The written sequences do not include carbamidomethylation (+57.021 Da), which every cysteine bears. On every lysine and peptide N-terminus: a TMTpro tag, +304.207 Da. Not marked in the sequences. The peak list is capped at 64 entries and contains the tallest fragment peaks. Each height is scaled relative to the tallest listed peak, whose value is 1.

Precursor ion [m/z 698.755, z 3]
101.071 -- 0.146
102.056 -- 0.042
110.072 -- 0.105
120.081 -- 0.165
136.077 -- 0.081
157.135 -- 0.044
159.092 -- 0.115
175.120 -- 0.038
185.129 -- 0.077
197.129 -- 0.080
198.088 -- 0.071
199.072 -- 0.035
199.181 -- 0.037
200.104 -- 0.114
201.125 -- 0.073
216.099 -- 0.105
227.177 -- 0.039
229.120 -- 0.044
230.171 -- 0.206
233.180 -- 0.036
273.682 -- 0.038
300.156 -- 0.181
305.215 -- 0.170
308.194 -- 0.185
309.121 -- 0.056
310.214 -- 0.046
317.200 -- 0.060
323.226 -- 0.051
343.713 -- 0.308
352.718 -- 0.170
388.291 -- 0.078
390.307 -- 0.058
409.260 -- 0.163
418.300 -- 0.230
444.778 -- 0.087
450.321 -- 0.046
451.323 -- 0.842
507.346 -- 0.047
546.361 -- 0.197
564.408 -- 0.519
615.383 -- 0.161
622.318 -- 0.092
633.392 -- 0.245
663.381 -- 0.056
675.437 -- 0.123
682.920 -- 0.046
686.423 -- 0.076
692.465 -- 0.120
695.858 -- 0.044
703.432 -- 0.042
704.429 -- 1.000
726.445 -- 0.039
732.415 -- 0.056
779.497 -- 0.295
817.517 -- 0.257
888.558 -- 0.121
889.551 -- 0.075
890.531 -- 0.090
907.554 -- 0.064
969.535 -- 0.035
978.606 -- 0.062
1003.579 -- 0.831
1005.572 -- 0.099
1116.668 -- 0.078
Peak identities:
- y1, 451.32
- y2, 564.41
- y3, 692.47
- y4, 779.50
- y5, 907.55
- y6, 978.61
- b1, 418.30
- b2, 546.36
- b3, 633.39
- b4, 704.43
- b5, 817.52
- b6, 888.56
- b7, 1003.58
- b8, 1116.67
- y3-NH3, 675.44
- y5-H2O, 889.55
- y5-NH3, 890.53
- b3-H2O, 615.38
- b4-H2O, 686.42
- a1, 390.31
- AL-CO internal, 157.14
- AL internal, 185.13
- QS-H2O internal, 198.09
- AQ internal, 200.10
- DI-CO internal, 201.13
- QS internal, 216.10
- DI internal, 229.12
- LAD internal, 300.16
- imm. Q, 101.07
- intact tag, 305.22
Hits:
#1 IQSALADIAQSQLK 99%
Mods: only the fixed ones
Elemental formula: C80[13C]14H162N20[15N]4O28
Calculated mass: 2093.2341 Da
Explained intensity: 70%
Bond coverage: 13 of 13
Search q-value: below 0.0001
Protein: Mediator of RNA polymerase II transcription subunit 21 (Med21, Q9CQ39)
Organism: Mus musculus
Stretches of unproven order: none

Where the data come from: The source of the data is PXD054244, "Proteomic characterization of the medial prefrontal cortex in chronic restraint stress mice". The sample comes from Mus musculus. Experimental condition: material: medial prefrontal cortex. Digest: trypsin. Tandem mass spectra were obtained on Orbitrap Fusion Lumos.